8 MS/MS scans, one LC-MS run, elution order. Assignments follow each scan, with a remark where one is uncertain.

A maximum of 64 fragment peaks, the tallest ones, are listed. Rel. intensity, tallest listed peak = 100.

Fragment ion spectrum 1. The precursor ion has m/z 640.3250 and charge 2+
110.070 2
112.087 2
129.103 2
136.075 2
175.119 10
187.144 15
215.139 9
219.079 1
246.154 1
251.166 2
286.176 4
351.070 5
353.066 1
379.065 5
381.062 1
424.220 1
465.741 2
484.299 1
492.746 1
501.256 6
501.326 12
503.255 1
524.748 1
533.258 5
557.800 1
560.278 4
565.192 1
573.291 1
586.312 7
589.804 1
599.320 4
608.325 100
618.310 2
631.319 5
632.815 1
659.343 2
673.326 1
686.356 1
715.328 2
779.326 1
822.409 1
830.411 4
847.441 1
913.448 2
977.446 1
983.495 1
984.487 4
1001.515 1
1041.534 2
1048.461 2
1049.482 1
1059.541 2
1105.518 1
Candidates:
#1 TIAM(ox)GSSDGLRR 99%
Elemental formula: C50H90N18O19S; Precursor error: +0.3 ppm; Matched intensity: 76%; Neutral mass: 1278.635 Da; Order not shown by the fragments: G5-D8, G9-R11
Annotation:
112.087: R-NH3 immonium
175.119: y(1)
187.144: a(2)
215.139: b(2)
286.176: b(3)
424.220: y(8)++
484.299: y(4)-NH3
501.256: y(10)-CH4SO++
501.326: y(4)
524.748: y(10)-NH3++
533.258: y(10)++
557.800: y(11)-CH4SO++
589.804: y(11)++
599.320: y(5)-NH3
608.325: parent-CH4SO++
631.319: parent-H2O++
686.356: y(6)-NH3
715.328: b(8)-CH4SO
779.326: b(8)
830.411: y(8)-NH3
847.441: y(8)
977.446: y(9)-NH3
1001.515: y(10)-CH4SO
1041.534: b(11)-CH4SO
1105.518: b(11)

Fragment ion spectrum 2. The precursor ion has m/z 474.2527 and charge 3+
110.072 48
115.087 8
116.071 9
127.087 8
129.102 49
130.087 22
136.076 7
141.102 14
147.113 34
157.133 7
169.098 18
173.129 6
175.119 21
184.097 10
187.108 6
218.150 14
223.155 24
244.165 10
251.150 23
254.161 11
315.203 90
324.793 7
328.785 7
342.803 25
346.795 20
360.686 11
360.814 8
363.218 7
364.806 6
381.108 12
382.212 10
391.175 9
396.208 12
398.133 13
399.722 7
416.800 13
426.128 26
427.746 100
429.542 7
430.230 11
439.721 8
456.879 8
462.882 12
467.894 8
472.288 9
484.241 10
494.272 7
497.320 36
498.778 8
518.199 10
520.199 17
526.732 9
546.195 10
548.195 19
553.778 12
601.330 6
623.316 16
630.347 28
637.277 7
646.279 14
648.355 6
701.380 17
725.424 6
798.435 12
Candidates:
#1 HIKDEPASLDPAK 99%
Elemental formula: C62H101N17O21; Precursor error: +0.3 ppm; Matched intensity: 43%; Neutral mass: 1419.736 Da; Order not shown by the fragments: H1-I2, K3-D4
Annotation:
110.072: H immonium
129.102: y(1)-H2O
130.087: y(1)-NH3
147.113: y(1)
218.150: y(2)
223.155: a(2)
251.150: b(2)
315.203: y(3)
360.686: b(6)++
396.208: b(7)++
399.722: y(8)++
430.230: y(4)
439.721: b(8)++
484.241: internal PASLD
494.272: b(4)
553.778: b(10)++
623.316: b(5)
630.347: y(6)
701.380: y(7)
798.435: y(8)

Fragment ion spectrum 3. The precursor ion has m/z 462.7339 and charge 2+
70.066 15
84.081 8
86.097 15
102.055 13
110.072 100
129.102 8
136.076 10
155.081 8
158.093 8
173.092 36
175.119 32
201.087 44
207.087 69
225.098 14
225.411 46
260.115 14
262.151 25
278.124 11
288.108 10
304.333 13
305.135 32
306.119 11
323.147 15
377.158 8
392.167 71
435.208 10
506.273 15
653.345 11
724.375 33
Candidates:
#1 AEAFVTMR 98%
Elemental formula: C40H65N11O12S; Precursor error: -0.3 ppm; Matched intensity: 27%; Neutral mass: 923.453 Da; Order not shown by the fragments: A1-E2, V5-M7
Annotation:
102.055: E immonium
158.093: y(1)-NH3
173.092: a(2)
175.119: y(1)
201.087: b(2)
506.273: y(4)
653.345: y(5)
724.375: y(6)

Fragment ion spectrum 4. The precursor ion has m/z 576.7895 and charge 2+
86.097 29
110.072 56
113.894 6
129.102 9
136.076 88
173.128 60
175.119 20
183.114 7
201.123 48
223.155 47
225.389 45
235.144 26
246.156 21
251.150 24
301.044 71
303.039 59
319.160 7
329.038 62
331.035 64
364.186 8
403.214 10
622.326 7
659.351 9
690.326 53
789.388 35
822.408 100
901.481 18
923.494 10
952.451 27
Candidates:
#1 SLYVDTAPMR 99%
Elemental formula: C50H81N13O16S; Precursor error: -0.0 ppm; Matched intensity: 38%; Neutral mass: 1151.564 Da; Order not shown by the fragments: S1-L2, D5-A7, P8-M9
Annotation:
86.097: L/I immonium
136.076: Y immonium
173.128: a(2)
175.119: y(1)
183.114: b(2)-H2O
201.123: b(2)
364.186: b(3)
403.214: y(3)
690.326: y(6)
789.388: y(7)
952.451: y(8)

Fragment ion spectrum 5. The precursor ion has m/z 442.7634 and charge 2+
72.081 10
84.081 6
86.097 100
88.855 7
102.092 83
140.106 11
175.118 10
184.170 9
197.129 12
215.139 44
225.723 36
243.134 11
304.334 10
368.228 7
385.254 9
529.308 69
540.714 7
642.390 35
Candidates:
#1 ELLGSPLR 98%
Elemental formula: C39H69N11O12; Precursor error: -0.5 ppm; Matched intensity: 60%; Neutral mass: 883.512 Da; Order not shown by the fragments: E1-L2, G4-S5, P6-L7
Annotation:
86.097: L/I immonium
175.118: y(1)
215.139: a(2)
243.134: b(2)
368.228: y(3)-NH3
385.254: y(3)
529.308: y(5)
642.390: y(6)

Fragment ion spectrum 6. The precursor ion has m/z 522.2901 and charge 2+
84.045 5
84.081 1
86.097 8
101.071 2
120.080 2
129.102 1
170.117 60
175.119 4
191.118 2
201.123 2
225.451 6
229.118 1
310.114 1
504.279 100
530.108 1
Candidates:
#1 (pyro)-QTTLLSELR 70%
Neutral mass: 1042.566 Da
Annotation:
84.045: a(1)
86.097: L/I immonium
101.071: Q immonium
175.119: y(1)
201.123: internal LS
504.279: y(4)

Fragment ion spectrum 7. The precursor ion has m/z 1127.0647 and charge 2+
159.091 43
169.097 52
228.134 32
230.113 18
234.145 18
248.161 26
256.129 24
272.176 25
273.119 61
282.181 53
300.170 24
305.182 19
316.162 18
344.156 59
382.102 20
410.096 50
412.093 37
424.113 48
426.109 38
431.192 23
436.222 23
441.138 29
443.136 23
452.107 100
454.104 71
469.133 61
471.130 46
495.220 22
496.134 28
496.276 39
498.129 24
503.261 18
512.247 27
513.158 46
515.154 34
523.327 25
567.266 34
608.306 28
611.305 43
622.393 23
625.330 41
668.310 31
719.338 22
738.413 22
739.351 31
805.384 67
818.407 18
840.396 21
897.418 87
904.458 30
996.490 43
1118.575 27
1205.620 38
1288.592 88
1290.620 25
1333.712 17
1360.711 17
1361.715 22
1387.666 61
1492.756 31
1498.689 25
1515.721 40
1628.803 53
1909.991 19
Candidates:
#1 TGNAPALLQVYEVGTATMMASK 99%
Elemental formula: C97H161N25O32S2; Precursor error: -1.4 ppm; Matched intensity: 43%; Neutral mass: 2252.115 Da; Order not shown by the fragments: T1-N3, P5-A6, Y11-E12, S21-K22
Annotation:
230.113: internal GTA
234.145: y(2)
273.119: b(3)
282.181: internal PAL
305.182: y(3)
316.162: a(4)
344.156: b(4)
436.222: y(4)
495.220: b(6)-NH3
512.247: b(6)
523.327: internal PALLQ
567.266: y(5)
608.306: b(7)-NH3
622.393: internal PALLQV
625.330: b(7)
668.310: y(6)
738.413: b(8)
739.351: y(7)
840.396: y(8)
897.418: y(9)
996.490: y(10)
1288.592: y(12)
1387.666: y(13)
1498.689: y(14)-NH3
1515.721: y(14)
1628.803: y(15)
1909.991: y(18)

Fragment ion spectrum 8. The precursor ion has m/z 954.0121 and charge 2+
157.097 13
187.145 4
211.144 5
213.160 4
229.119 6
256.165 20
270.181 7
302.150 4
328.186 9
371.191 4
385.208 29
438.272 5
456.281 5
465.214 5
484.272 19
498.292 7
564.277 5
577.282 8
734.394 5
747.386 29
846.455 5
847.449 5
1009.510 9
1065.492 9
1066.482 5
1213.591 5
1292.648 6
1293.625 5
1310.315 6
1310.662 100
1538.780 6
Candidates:
#1 VGVLDIPGFYVGLTDDVK 99%
Elemental formula: C89H139N19O27; Precursor error: +0.5 ppm; Matched intensity: 85%; Neutral mass: 1906.010 Da; Order not shown by the fragments: V1-G2, P7-F9, G12-L13, T14-K18
Annotation:
157.097: b(2)
211.144: internal IP
213.160: internal VL
229.119: internal LD
256.165: b(3)
270.181: internal GVL
302.150: internal PGF
328.186: internal VLD
385.208: internal GVLD
456.281: a(5)
465.214: internal PGFY
484.272: b(5)
564.277: internal PGFYV
577.282: y(5)
747.386: y(7)
846.455: y(8)
1009.510: y(9)
1292.648: y(12)-H2O
1293.625: y(12)-NH3
1310.662: y(12)
1538.780: y(14)

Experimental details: Digested with trypsin. MS/MS on Q Exactive HF, fragmentation by HCD.